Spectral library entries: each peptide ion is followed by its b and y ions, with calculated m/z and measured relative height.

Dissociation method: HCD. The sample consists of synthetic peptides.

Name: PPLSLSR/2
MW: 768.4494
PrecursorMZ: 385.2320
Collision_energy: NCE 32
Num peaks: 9
175.119 22 y(1)
195.113 4 b(2)
262.151 3 y(2)
336.706 31 y(6)(2+)
375.235 5 y(3)
395.229 1 b(4)
462.267 58 y(4)
575.351 46 y(5)
672.404 100 y(6)

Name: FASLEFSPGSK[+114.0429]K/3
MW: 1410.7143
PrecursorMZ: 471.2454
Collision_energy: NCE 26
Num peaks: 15
147.113 7 y(1)
219.113 14 b(2)
306.145 6 b(3)
315.682 100 y(5)(2+)
359.198 14 y(6)(2+)
389.251 6 y(2)
476.283 7 y(3)
533.304 28 y(4)
548.271 17 b(5)
597.312 5 y(10)(2+)
630.357 100 y(5)
695.340 15 b(6)
717.389 13 y(6)
864.457 10 y(7)
993.500 7 y(8)

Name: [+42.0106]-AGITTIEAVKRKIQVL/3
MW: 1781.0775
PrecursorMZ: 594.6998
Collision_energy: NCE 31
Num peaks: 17
132.102 2 y(1)
171.076 3 b(2)
284.160 10 b(3)
359.229 2 y(3)
385.208 5 b(4)
527.858 2 y(9)(2+)
592.380 5 y(10)(2+)
648.922 11 y(11)(2+)
699.446 23 y(12)(2+)
749.969 100 y(13)(2+)
756.509 1 y(6)
806.511 3 y(14)(2+)
835.022 18 y(15)(2+)
884.604 2 y(7)
983.672 1 y(8)
1054.709 1 y(9)
1183.752 1 y(10)

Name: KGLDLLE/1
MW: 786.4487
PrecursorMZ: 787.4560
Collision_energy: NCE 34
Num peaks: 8
148.060 15 y(1)
186.124 9 b(2)
261.145 17 y(2)
299.208 43 b(3)
414.235 100 b(4)
527.319 96 b(5)
640.403 68 b(6)
659.361 2 y(6)

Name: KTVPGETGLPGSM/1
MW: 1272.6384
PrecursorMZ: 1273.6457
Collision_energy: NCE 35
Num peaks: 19
150.058 2 y(1)
230.150 3 b(2)
237.090 6 y(2)
294.112 2 y(3)
329.218 13 b(3)
391.165 100 y(4)
483.293 4 b(5)
504.249 13 y(5)
561.270 1 y(6)
612.335 15 b(6)
662.318 2 y(7)
713.383 10 b(7)
770.404 17 b(8)
883.488 94 b(9)
945.435 73 y(10)
980.541 3 b(10)
1037.563 2 b(11)
1044.503 6 y(11)
1124.595 5 b(12)

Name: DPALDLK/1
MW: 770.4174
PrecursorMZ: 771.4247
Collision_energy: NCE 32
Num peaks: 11
147.113 8 y(1)
213.087 13 b(2)
260.197 23 y(2)
284.124 49 b(3)
375.224 22 y(3)
397.208 37 b(4)
488.308 18 y(4)
512.235 48 b(5)
559.345 7 y(5)
625.319 19 b(6)
656.398 100 y(6)

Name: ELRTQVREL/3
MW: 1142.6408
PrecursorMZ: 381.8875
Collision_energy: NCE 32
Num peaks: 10
132.102 21 y(1)
243.134 21 b(2)
399.235 17 b(3)
417.246 99 y(3)
451.264 39 y(7)(2+)
507.806 39 y(8)(2+)
516.314 100 y(4)
628.341 37 b(5)
644.373 15 y(5)
745.420 7 y(6)